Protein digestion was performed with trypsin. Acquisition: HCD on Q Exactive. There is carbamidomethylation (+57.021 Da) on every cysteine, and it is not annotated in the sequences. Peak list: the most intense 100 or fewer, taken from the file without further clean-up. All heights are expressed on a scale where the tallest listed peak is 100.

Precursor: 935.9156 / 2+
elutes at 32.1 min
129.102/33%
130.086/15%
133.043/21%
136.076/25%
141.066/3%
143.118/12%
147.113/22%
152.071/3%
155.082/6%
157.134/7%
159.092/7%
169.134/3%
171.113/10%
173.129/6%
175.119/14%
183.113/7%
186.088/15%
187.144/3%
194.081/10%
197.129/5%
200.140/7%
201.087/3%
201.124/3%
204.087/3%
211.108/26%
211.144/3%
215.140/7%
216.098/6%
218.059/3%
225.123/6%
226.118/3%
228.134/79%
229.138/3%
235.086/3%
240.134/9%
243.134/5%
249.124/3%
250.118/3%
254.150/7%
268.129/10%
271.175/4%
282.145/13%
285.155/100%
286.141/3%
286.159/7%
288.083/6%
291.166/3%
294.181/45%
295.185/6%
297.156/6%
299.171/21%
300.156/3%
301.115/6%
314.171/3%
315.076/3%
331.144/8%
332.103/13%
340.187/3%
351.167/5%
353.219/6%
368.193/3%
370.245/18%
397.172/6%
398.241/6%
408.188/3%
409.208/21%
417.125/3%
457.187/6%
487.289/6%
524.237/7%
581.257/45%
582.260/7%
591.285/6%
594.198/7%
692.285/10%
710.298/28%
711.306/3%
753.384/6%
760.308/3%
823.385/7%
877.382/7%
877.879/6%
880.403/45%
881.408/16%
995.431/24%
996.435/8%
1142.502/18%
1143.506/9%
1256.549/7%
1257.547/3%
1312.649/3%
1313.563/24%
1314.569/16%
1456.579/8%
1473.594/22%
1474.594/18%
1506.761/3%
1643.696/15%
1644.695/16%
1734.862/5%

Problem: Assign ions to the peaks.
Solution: y1+ 147.113, y2+ 294.181, y3+ 409.208, y4+ 524.237, y5+ 581.257, y6+ 710.298, y7+ 823.385, y8+ 880.403, y9+ 995.431, y10+ 1142.502, y11+ 1256.549, y12+ 1313.563, y13+ 1473.594, y15+ 1643.696, b2+ 228.134, b3+ 285.155, b4+ 398.241, y1-H2O+ 129.102, y1-NH3+ 130.086, y6-H2O+ 692.285, y13-NH3+ 1456.579, y16-H2O++ 877.382, b2-NH3+ 211.108, b3-NH3+ 268.129, a2+ 200.140, a4+ 370.245, internal-GL-CO 143.118, internal-GL 171.113, internal-QG 186.088, internal-LE-CO 215.140, internal-CG 218.059, internal-LE-H2O 225.123, internal-LE 243.134, internal-GLE-H2O 282.145, internal-N(+0.98)GL 286.141, internal-GDD 288.083, internal-QGL 299.171, internal-GLE 300.156, internal-GLC 331.144, internal-CGN 332.103, internal-EGDD 417.125, imm C(cam) 133.043, b2+ isotope 229.138, b3+ isotope 286.159, y2+ isotope 295.185, y5+ isotope 582.260, y6+ isotope 711.306, y16-H2O++ isotope 877.879, y8+ isotope 881.408, y9+ isotope 996.435, y10+ isotope 1143.506, y11+ isotope 1257.547, y12+ isotope 1314.569, y13+ isotope 1474.594, y15+ isotope 1644.695

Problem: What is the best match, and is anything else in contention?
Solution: VQGLCGNFN(+0.98)GLEGDDFK - confident

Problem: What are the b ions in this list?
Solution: b2, b3 and b4.

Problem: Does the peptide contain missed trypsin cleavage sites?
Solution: Zero.